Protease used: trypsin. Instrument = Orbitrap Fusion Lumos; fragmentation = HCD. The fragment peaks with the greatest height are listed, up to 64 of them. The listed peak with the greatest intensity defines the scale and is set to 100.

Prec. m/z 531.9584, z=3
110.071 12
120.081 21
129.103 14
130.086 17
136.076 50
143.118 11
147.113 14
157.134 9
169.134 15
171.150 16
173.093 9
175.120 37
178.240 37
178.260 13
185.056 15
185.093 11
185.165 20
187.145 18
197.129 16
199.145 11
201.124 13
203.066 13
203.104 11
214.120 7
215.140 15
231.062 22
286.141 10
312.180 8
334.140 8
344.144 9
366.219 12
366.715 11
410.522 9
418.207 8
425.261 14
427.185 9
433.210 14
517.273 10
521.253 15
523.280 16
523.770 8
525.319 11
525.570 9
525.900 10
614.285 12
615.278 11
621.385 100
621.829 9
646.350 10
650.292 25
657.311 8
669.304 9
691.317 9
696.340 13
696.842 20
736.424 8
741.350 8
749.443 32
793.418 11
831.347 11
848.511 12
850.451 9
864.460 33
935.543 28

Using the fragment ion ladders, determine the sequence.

In neutral form, the 3+ precursor at m/z 531.9584 has a mass of 1592.853 Da.

y series, read from the C-terminus, starting from water plus a proton (19.018):
y1 175.120: +156.102 = R
y2 312.180: +137.060 = H
y3 425.261: +113.081 = L/I
y5 621.385: +196.124 = perhaps P + V (order unknown)
y6 749.443: +128.058 = Q
y7 848.511: +99.068 = V
y8 935.543: +87.032 = S
Difference between MH+ and the last y ion: 658.32 = residues left unassigned

b ladder, read from the N-terminal end, beginning with a proton (1.007):
b2 231.062: +230.055 = perhaps D + D
b3 344.144: +113.082 = L/I

b 344.144 plus y 935.543 differs from the neutral mass plus two protons by 315.18 = residues left unassigned

Sequence with mass gaps: <230.055>L<315.18>SVQ<196.124>LHR. Mass does not tell L from I, so L stands for either.

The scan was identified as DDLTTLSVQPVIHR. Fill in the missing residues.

- DD: calculated 230.054, observed 230.055
- TTL: calculated 315.179, observed 315.18
- PV: calculated 196.121, observed 196.124
The whole peptide comes to 1592.852 Da, against 1592.853 measured.

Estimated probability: 0.99
Identified fragments: Imm-H 110.071 | y1+ 175.120 | a2+ 203.066 | b2+ 231.062 | y2+ 312.180 | b3+ 344.144 | y6-NH3++ 366.715 | y3+ 425.261 | b4-H2O+ 427.185 | y5+ 621.385 | y6+ 749.443 | y7+ 848.511 | y8+ 935.543